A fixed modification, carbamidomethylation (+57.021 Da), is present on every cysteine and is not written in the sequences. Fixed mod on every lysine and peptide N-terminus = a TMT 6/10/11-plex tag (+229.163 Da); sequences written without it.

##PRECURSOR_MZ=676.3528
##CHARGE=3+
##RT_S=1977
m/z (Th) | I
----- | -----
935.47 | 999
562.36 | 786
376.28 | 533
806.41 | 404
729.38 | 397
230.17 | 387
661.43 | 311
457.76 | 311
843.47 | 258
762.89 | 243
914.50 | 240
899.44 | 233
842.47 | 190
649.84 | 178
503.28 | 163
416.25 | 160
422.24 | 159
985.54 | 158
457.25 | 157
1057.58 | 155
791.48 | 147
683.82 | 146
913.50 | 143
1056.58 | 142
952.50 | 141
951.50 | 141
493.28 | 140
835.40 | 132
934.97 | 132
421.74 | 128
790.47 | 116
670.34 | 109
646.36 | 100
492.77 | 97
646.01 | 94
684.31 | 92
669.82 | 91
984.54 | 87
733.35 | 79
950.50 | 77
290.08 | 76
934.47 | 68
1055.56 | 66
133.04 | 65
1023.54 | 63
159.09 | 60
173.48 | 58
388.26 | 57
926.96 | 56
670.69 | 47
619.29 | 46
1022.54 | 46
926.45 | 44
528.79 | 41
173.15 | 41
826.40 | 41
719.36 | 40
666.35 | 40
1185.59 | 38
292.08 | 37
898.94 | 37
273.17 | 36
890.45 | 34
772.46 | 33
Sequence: unknown
Neutral mass: 2026.037 Da

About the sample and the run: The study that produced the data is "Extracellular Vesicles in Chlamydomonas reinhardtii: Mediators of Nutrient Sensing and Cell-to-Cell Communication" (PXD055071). Origin (species): Chlamydomonas reinhardtii. The study examines extracellular vesicles released by the green microalga Chlamydomonas reinhardtii at different growth stages and under nitrogen depletion. EV proteomes were compared across logarithmic growth, nitrogen depletion and plateau (stationary) stage cultures, each in triplicate. Cells grown in TAP or nitrogen-free TAP under continuous light at 25 °C; extracellular vesicles isolated from culture medium and proteins analysed by LC-MS/MS on an Orbitrap Fusion. Sample details: material: extracellular vesicles from culture medium. The peptides come from proteins digested with trypsin. MS/MS on Orbitrap Fusion, fragmentation by HCD.